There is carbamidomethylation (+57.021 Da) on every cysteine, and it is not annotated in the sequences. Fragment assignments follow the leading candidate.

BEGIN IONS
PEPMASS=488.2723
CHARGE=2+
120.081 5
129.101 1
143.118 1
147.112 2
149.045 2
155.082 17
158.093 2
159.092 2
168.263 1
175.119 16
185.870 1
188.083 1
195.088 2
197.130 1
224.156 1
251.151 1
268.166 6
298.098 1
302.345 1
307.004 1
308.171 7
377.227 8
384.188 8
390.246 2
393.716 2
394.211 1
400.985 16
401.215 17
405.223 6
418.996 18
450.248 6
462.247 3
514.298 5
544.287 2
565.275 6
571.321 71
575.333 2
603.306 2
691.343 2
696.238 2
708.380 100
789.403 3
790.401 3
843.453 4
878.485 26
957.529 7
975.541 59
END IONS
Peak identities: y1 at 175.119, y3 at 401.215, y4 at 514.298, y5 at 571.321, y6 at 708.380, y8 at 878.485, b2 at 155.082, b3 at 268.166, b4 at 405.223, b5 at 462.247, b6 at 575.333, y1-NH3 at 158.093, y3-NH3 at 384.188, a4 at 377.227, p at 975.541, internal HG at 195.088, internal LH at 251.151, internal GLH at 308.171
Assignment: PGLHGLPER - very strong
Calculated monoisotopic mass: 974.5298 Da
Precursor mass error: +0.3 ppm
Cleavages seen: 7 of 8
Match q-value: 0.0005
Measured neutral mass: 974.530 Da

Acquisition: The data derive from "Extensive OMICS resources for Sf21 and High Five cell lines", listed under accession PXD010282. Species listed for the study: Spodoptera frugiperda and Trichoplusia ni. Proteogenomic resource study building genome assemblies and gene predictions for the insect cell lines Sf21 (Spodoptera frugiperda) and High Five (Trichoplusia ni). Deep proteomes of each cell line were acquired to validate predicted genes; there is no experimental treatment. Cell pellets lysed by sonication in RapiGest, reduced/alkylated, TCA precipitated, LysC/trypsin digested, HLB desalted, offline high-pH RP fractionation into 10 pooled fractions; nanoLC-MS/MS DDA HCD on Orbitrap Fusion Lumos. Enzyme: trypsin. These are deconvoluted peaks, so an ion of higher charge, the precursor included, can appear at its 1+ m/z.